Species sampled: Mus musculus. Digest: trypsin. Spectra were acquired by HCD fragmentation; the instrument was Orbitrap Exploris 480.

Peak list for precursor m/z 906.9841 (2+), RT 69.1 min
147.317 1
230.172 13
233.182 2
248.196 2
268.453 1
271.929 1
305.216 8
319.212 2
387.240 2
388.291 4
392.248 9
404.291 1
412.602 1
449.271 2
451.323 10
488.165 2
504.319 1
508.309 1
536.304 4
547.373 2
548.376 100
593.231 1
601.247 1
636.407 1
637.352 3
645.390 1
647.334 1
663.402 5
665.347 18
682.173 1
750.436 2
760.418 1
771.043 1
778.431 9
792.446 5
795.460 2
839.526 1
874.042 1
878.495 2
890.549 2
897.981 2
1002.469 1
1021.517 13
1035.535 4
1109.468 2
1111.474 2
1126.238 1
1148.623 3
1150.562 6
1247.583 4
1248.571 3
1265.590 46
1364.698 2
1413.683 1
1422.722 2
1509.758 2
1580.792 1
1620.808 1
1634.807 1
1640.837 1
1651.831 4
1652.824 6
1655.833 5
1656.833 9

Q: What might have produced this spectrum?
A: [+304.2071]-SGSELQDEDPK[+304.2071], probability 99%

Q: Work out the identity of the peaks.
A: 548.376 (y(2)); 1265.590 (b(9)); 665.347 (b(4)); 1021.517 (b(7)); 451.323 (y(1)); 392.248 (b(1)); 778.431 (b(5)); 305.216 (cleaved tag); 1150.562 (b(8)); 663.402 (y(3)); 792.446 (y(4)); 1035.535 (y(6)); 536.304 (b(3)); 1247.583 (b(9)-18); 637.352 (a(4)); 1148.623 (y(7)); 1248.571 (b(9)-17); 750.436 (a(5)); 897.981 (prec-18(2+)); 449.271 (b(2)); 488.165 (QDED internal); 1364.698 (y(9)); 645.390 (y(3)-18); 647.334 (b(4)-18); 508.309 (a(3)); 760.418 (b(5)-18)

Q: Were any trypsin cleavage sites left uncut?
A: There are none.

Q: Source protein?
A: Rho guanine nucleotide exchange factor 10 (Arhgef10, Q8C033), residues 1210 to 1220.

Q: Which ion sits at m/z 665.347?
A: m/z 665.347 is labelled b(4), which refers to the first 4 residues (SGSE), charge 1+.